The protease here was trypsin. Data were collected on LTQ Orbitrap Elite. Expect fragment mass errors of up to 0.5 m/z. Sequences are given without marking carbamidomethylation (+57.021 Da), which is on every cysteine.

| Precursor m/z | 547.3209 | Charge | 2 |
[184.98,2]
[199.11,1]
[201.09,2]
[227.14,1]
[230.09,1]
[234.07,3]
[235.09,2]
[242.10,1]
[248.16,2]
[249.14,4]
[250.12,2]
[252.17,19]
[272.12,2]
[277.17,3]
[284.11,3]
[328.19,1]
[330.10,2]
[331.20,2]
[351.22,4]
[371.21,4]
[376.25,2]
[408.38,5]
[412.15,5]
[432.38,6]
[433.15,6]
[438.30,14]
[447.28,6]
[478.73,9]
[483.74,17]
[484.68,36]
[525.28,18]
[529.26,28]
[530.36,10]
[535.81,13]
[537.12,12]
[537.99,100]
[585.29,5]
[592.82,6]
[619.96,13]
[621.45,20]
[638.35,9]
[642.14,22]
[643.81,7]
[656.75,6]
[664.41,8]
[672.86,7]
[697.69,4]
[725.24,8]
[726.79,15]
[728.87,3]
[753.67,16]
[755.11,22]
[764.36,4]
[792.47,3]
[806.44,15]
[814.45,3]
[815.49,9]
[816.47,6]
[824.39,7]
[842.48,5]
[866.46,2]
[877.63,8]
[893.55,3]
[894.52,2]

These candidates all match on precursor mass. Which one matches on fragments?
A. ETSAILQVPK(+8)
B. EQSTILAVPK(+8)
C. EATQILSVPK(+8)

C fits best. Matched b and y ions stand at 5 for A, 4 for B and 10 for C.

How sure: 99%
Assigned peaks:
201.09: b2
234.07: y2-H2O
252.17: y2
284.11: b3-H2O
351.22: y3
412.15: b4-H2O
438.30: y4
447.28: y8++
525.28: b5-H2O
537.99: p-H2O++
638.35: b6-H2O
664.41: y6
725.24: b7-H2O
792.47: y7
814.45: a8
824.39: b8-H2O
842.48: b8
893.55: y8
894.52: y8 isotope